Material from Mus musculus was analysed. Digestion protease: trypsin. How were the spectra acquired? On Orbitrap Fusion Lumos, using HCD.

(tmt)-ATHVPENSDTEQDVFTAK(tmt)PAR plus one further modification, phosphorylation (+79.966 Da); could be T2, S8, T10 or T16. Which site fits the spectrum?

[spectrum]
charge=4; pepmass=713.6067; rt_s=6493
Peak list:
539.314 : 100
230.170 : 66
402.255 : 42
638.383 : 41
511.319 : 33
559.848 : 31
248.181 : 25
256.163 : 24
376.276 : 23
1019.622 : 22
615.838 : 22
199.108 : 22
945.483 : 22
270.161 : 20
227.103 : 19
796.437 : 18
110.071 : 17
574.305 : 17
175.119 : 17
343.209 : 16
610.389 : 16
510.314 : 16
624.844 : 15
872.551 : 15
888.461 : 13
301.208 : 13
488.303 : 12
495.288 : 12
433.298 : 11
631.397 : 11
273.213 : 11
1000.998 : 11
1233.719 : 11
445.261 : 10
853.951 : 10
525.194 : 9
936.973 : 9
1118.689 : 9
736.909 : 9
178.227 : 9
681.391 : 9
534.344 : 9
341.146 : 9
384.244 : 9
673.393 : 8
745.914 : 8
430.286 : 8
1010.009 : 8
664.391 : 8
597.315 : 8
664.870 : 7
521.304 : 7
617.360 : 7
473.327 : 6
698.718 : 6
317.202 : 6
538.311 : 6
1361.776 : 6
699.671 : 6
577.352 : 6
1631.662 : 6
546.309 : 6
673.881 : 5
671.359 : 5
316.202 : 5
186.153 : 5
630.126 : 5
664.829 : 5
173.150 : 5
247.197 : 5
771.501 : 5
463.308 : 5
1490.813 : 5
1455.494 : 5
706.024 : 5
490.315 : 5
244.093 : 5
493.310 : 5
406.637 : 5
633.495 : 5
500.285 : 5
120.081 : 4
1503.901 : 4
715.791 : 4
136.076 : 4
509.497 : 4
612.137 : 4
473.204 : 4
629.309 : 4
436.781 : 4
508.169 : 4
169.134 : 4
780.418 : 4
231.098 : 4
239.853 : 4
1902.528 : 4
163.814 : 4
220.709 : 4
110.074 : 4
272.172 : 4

The position is S8, as in (tmt)-ATHVPENS(ph)DTEQDVFTAK(tmt)PAR. Compatible with y12++ at 796.437 and y13++ at 853.951: S8. Not compatible: T10. A fit to b2+ at 402.255, b3+ at 539.314 and b4+ at 638.383 is obtained with S8 and not with T2. Modification at S8 explains y8++ at 559.848, y12++ at 796.437 and y7+ at 1019.622; modification at T16 does not.

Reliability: 99%
Annotation:
| m/z | ion |
|---|---|
| 175.119 | y1+ |
| 343.209 | y3+ |
| 771.501 | y5+ |
| 872.551 | y6+ |
| 436.781 | y6++ |
| 1019.622 | y7+ |
| 510.314 | y7++ |
| 1118.689 | y8+ |
| 559.848 | y8++ |
| 1233.719 | y9+ |
| 617.360 | y9++ |
| 1361.776 | y10+ |
| 681.391 | y10++ |
| 1490.813 | y11+ |
| 745.914 | y11++ |
| 796.437 | y12++ |
| 853.951 | y13++ |
| 301.208 | b1+ |
| 402.255 | b2+ |
| 539.314 | b3+ |
| 270.161 | b3++ |
| 638.383 | b4+ |
| 736.909 | y11-H2O++ |
| 888.461 | y14-H3PO4++ |
| 945.483 | y15-H3PO4++ |
| 1010.009 | y16-H3PO4++ |
| 384.244 | b2-H2O+ |
| 521.304 | b3-H2O+ |
| 273.213 | a1+ |
| 511.319 | a3+ |
| 610.389 | a4+ |
| 199.108 | int(PE-CO) |
| 227.103 | int(PE) |
| 231.098 | int(TE) |
| 244.093 | int(EN) |
| 341.146 | int(PEN) |
| 110.071 | imm. H |
| 120.081 | imm. F |
| 230.170 | tag ion |